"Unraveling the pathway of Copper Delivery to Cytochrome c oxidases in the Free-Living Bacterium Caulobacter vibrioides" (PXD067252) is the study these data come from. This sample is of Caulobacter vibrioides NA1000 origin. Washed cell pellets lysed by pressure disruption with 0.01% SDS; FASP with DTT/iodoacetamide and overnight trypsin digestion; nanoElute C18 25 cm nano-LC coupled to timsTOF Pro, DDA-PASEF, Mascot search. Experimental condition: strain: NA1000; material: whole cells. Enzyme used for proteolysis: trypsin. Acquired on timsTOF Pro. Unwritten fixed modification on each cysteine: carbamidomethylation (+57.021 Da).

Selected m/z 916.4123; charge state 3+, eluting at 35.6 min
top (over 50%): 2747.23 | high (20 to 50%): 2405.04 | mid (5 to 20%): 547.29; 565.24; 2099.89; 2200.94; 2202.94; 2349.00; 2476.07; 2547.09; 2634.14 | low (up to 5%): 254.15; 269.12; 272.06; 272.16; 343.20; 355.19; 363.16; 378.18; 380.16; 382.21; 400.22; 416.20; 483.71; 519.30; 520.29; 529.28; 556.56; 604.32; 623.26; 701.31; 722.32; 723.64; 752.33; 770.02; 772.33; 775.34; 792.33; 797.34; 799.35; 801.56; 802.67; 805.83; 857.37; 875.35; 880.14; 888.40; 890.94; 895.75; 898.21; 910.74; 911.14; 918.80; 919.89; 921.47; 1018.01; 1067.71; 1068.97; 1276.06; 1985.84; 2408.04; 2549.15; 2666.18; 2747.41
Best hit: LSAAGFTNFTQDHLDYHGSM(ox)EAYR
Estimated confidence: 99%
Modifications: oxidation on M20
Protein's organism: Caulobacter vibrioides
Order not shown by the fragments: T10-D15, H17-G18, S19-R24
Identified fragments: b3-H2O+ at 254.15 | b3+ at 272.16 | b4+ at 343.20 | b5-H2O+ at 382.21 | b5+ at 400.22 | y8++ at 483.71 | b6-H2O+ at 529.28 | b6+ at 547.29 | y9++ at 565.24 | y6+ at 772.33 | precursor-NH3+++ at 910.74 | y15++ at 919.89 | y16+ at 1985.84 | y17+ at 2099.89 | y18+ at 2200.94 | y20+ at 2405.04 | y21+ at 2476.07 | y22+ at 2547.09 | y23+ at 2634.14 | precursor+ at 2747.23